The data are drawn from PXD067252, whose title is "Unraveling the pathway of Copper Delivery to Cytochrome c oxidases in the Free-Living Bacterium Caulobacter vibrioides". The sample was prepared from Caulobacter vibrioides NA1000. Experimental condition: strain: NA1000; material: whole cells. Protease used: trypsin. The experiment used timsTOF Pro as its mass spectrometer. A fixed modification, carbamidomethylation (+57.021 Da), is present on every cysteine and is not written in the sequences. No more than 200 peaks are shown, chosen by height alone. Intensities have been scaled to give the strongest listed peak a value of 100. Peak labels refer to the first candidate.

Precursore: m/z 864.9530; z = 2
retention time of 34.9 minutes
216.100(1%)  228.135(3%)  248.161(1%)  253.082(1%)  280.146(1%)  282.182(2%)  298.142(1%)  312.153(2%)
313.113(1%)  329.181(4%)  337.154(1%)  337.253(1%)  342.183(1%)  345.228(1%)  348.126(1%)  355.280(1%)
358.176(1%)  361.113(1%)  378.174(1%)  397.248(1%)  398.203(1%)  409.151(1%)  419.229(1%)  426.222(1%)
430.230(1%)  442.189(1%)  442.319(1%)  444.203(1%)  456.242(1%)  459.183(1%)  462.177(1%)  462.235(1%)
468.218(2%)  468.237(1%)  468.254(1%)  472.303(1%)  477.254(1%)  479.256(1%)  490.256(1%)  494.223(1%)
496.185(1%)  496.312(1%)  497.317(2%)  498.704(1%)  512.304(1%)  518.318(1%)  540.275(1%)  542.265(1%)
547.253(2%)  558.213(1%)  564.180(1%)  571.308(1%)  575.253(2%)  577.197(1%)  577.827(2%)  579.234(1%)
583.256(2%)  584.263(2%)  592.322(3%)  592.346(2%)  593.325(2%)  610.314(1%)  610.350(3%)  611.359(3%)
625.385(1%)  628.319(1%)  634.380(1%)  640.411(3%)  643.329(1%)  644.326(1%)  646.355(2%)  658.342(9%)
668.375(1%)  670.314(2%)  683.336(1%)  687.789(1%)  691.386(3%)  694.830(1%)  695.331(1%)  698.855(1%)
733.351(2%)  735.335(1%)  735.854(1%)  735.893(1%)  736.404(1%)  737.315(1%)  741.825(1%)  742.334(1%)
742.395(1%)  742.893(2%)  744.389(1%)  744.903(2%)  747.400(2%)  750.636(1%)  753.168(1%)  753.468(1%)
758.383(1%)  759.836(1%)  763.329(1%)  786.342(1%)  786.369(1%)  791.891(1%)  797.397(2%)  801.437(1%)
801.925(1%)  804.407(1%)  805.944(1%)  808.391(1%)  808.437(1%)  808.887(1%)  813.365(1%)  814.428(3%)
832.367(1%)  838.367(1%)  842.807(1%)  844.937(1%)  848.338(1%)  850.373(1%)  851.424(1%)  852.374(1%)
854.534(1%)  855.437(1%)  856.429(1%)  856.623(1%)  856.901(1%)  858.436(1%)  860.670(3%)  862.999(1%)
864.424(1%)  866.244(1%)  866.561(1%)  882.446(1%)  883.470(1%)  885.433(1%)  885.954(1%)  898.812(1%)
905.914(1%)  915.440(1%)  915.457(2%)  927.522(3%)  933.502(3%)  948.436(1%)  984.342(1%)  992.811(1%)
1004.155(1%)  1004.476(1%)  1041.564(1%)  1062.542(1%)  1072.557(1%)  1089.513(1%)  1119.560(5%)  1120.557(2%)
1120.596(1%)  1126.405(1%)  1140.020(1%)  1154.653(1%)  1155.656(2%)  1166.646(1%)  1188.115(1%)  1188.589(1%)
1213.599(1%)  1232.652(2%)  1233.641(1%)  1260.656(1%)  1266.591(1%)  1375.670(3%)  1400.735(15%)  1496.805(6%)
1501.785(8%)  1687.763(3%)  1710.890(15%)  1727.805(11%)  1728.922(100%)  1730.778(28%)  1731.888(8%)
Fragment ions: 248.161 (y2+); 658.342 (y6+); 814.428 (y7+); 927.522 (y8+); 1041.564 (y9+); 1154.653 (y10+); 577.827 (y10++); 634.380 (y11++); 691.386 (y12++); 1496.805 (y13+); 348.126 (b3+); 575.253 (b5+); 915.457 (b8+); 791.891 (b14++); 797.397 (y7-NH3+); 558.213 (b5-NH3+); 670.314 (b6-H2O+); 547.253 (a5+); 856.429 (p-NH3++); 1155.656 (y10+ 13C)
Potential peptides:
1) MTDNILNIRPPSETK, probability 0.90
Modified residues: none
Formula: C73H125N21O25S
Calculated mass: 1727.8876 Da
Precursor mass error: +2.2 ppm
Explained intensity: 11%
Source protein: 2-dehydro-3-deoxygluconokinase (CCNA_01563, A0A0H3C7R2)